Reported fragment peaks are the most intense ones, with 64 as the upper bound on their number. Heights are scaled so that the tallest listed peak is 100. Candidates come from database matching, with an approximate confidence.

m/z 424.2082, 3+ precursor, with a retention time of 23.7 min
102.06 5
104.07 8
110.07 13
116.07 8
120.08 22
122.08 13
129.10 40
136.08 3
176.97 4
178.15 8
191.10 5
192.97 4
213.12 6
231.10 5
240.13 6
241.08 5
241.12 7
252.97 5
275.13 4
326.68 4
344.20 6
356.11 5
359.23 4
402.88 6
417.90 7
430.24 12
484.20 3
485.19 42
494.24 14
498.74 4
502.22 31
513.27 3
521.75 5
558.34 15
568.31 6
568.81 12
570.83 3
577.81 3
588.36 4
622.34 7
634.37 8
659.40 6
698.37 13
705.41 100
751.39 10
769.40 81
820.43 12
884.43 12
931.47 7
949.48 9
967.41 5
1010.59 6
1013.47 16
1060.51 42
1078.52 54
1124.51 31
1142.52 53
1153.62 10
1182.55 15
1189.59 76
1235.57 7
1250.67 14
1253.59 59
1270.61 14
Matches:
#1 KEEDFKRM(ox)TA, 99%
Mods: oxidation on M8 | Error: +0.3 ppm | Matched intensity: 55% | Bonds covered: 7 of 9 | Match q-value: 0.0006 | From protein: Carnitine O-palmitoyltransferase 1, liver isoform (CPT1A, P50416) | Residues: 195-204 | Precursor neutral mass: 1269.603 Da
Peaks accounted for: y2 at 191.10 | y4 at 494.24 | y5 at 622.34 | y6 at 769.40 | y7 at 884.43 | y8 at 1013.47 | y9 at 1142.52 | b4 at 502.22 | y4-CH4SO at 430.24 | y5-CH4SO at 558.34 | y6-CH4SO at 705.41 | y6-H2O at 751.39 | y7-CH4SO at 820.43 | y8-CH4SO at 949.48 | y9-CH4SO at 1078.52 | y9-H2O at 1124.51 | b2-H2O at 240.13 | b2-NH3 at 241.12 | b4-H2O at 484.20 | b4-NH3 at 485.19 | p-CH4SO+++ at 402.88 | p at 1270.61 | immonium E at 102.06 | immonium F at 120.08

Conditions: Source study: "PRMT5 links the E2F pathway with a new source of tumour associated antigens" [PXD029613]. The sample was taken from Homo sapiens. Enzyme: none (no digestion step). Spectra from Orbitrap Fusion Lumos.